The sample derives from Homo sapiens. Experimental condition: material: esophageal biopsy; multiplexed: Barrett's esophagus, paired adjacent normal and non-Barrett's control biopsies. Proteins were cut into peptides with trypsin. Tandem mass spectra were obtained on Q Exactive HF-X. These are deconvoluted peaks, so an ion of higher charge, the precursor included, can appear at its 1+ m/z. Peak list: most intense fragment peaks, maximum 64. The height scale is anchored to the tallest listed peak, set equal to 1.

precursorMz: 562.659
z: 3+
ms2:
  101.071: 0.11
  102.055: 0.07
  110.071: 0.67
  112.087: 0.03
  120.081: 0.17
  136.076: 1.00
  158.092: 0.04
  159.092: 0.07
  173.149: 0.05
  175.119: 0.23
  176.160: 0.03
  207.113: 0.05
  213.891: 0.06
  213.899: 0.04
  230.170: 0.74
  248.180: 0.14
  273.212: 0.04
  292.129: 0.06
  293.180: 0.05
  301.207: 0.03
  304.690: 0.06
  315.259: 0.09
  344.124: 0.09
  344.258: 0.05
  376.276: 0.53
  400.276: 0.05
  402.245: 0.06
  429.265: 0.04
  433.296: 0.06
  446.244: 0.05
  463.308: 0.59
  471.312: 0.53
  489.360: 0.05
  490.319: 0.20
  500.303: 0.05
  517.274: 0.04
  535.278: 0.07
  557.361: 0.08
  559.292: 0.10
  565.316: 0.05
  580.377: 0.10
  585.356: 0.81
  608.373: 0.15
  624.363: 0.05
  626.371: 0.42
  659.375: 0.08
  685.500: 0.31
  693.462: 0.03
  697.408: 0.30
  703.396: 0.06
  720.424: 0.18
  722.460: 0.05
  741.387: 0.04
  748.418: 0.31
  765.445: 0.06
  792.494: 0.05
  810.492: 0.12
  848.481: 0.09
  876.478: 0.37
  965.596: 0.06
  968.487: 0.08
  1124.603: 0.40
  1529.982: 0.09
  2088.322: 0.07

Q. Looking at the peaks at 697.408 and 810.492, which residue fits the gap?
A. The separation is 113.084, consistent with leucine or isoleucine (L/I) at residue mass 113.084.

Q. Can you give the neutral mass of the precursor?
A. 1684.955 Da, obtained as 3 × (m/z − 1.00728).

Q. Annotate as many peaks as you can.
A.
ion	m/z
imm(Y)	136.08
b3	585.36
tag ion	230.17
y2	463.31
y1	376.28
b2	471.31
y3	626.37
b5	876.48
b4	748.42
y4	697.41
a4	720.42
y5	810.49
imm(Q)	101.07
a1	315.26
a5	848.48
a3	557.36
internal YQ	292.13

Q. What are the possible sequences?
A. (tmt)-LQNYQLAYSK(tmt) (99%)

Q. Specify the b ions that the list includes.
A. b2, b3, b4 and b5.

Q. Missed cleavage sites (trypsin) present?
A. Missed sites: 0.